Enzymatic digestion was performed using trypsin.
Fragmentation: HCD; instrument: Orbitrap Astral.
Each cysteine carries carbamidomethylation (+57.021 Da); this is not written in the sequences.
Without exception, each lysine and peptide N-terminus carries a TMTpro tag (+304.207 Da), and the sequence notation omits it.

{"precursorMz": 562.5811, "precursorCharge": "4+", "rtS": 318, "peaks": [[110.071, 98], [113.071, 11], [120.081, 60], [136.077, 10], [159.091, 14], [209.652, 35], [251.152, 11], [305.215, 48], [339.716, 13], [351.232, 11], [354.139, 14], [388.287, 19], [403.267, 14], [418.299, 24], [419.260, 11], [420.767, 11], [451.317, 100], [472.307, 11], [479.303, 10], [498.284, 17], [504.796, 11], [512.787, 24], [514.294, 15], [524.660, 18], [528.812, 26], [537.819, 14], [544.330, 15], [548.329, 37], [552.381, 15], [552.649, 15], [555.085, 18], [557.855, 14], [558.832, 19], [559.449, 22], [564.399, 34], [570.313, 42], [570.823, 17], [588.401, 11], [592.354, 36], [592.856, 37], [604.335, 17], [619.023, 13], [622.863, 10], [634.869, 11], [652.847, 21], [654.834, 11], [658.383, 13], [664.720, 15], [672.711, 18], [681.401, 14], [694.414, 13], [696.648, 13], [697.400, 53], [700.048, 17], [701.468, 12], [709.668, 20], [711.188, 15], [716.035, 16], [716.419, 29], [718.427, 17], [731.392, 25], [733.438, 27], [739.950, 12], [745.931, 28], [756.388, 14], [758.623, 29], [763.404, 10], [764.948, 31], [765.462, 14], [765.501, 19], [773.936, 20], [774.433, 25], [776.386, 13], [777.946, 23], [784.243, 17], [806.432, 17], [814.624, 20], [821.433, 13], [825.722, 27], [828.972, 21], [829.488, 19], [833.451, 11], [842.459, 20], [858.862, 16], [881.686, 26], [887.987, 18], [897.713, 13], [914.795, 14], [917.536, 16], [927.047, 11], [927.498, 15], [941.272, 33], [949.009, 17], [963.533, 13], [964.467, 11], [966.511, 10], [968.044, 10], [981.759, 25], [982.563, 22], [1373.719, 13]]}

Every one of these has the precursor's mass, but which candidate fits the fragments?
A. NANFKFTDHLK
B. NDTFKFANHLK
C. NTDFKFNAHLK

A

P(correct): 0.99
Annotation:
110.071	immonium H
120.081	immonium F
305.215	intact tag
351.232	y3^2+
354.139	internal-TDH
419.260	b1
451.317	y1
564.399	y2
592.354	b5^2+
592.856	b5^2+ M+1
604.335	b3
701.468	y3
716.419	b7^2+
739.950	y7-H2O^2+
765.462	internal-ANFK
773.936	b8^2+
774.433	b8^2+ M+1
833.451	b9-H2O^2+
842.459	b9^2+
917.536	y5